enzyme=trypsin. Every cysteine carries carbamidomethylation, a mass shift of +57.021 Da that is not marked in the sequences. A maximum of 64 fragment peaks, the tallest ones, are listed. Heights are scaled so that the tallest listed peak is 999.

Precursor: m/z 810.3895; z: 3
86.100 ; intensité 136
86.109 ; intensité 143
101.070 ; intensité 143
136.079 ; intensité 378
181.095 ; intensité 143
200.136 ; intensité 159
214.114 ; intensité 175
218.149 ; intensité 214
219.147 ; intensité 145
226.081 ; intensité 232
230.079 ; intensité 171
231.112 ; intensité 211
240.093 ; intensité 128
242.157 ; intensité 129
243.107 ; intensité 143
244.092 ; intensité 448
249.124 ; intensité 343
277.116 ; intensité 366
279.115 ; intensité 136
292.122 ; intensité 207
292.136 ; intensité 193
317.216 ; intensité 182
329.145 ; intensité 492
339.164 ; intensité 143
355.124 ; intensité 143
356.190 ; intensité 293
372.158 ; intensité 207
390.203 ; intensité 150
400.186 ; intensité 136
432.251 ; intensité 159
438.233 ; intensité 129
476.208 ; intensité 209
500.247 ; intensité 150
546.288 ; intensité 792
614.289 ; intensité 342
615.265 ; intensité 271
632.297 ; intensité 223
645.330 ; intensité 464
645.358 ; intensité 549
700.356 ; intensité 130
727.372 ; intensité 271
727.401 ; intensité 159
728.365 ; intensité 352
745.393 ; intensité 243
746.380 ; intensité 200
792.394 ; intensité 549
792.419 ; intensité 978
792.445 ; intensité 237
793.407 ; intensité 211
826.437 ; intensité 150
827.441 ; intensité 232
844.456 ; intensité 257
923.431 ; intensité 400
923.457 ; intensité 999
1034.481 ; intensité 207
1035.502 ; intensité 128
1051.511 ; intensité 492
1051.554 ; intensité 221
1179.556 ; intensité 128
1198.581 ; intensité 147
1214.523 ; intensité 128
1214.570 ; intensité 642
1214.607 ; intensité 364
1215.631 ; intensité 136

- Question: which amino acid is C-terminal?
  Residue: lysine (K).

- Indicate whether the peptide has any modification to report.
  No modifications to list.

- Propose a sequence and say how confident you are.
  EFLQNLVNEQYQMFVNDVAK [99%]

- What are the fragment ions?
  m/z 101.070: immonium Q
m/z 218.149: y2
m/z 226.081: internal NE-18
m/z 243.107: internal QN
m/z 244.092: internal NE
m/z 249.124: a2
m/z 277.116: b2
m/z 279.115: internal MF
m/z 317.216: y3
m/z 329.145: internal VND
m/z 356.190: internal LQN
m/z 390.203: b3
m/z 432.251: y4
m/z 500.247: b4-18
m/z 546.288: y5
m/z 614.289: b5-18
m/z 615.265: b5-17
m/z 632.297: b5
m/z 645.358: y6
m/z 727.372: b6-18
m/z 728.365: b6-17
m/z 745.393: b6
m/z 792.419: y7
m/z 826.437: b7-18
m/z 827.441: b7-17
m/z 844.456: b7
m/z 923.457: y8
m/z 1034.481: y9-17
m/z 1051.511: y9
m/z 1198.581: b10-17
m/z 1214.570: y10

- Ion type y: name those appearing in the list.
  y2, y3, y4, y5, y6, y7, y8, y9 and y10.

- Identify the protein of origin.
  Endopeptidase IV (B0X69_07455, A0A4Y4WRM8, Helicobacter pylori), residues 188 to 207; number of other genes with the same peptide: 4.

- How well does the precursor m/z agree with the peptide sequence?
  Since the calculated m/z is 810.3984, the error works out to -11.0 ppm.